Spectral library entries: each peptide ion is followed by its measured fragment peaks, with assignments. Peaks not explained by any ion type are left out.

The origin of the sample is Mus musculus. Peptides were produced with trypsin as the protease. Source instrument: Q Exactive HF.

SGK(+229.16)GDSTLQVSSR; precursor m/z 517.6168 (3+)
145.061 67 b2
158.093 83 y1-NH3
175.119 157 y1
230.170 999 whole tag
245.125 80 y2-NH3
262.151 66 y2
332.157 54 y3-NH3
349.183 150 y3
448.252 207 y4
472.308 35 internal-GK(+229.16)G
502.319 75 b3
530.314 60 internal-K(+229.16)GD
558.300 58 y5-H2O
559.284 103 y5-NH3
559.340 59 b4
576.311 247 y5
587.336 88 internal-GK(+229.16)GD
674.368 131 b5
689.395 125 y6
790.442 40 y7
P(correct): 0.99